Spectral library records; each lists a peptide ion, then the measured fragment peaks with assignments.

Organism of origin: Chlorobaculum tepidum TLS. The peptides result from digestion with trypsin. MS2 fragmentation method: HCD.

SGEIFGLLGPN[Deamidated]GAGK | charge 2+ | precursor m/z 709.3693
185.16=5
187.07=10 = int. GE
197.13=8
204.13=11 = y2
215.14=9 = int. EI-CO
230.11=4
233.17=4
243.13=14 = int. EI
244.09=7 = int. N[Deamidated]GA
246.11=7 = a3
259.07=4
270.11=7 = int. GPN[Deamidated]
274.10=100 = b3
274.92=5
275.17=12 = y3
318.18=17 = int. IFG
332.19=41 = y4
342.17=9
344.16=7
359.19=7 = a4
362.17=6
376.15=14
380.15=6
387.19=12 = b4
398.17=7 = int. PN[Deamidated]GAG
403.16=7
416.18=8
421.17=8
429.62=5
447.22=33 = y5
447.25=5
491.23=6
526.26=15
544.27=61 = y6
546.26=5
563.28=6 = a6
573.27=9 = b6-H2O
583.28=17
591.28=7 = b6
601.29=84 = y7
676.37=8 = a7
686.35=6 = b7-H2O
704.36=7 = b7
714.38=45 = y8
827.46=13 = y9
884.48=72 = y10
1013.54=8
1031.55=52 = y11
1093.24=6
1144.63=7 = y12
1155.52=6
1427.05=6
Posterior probability: 99%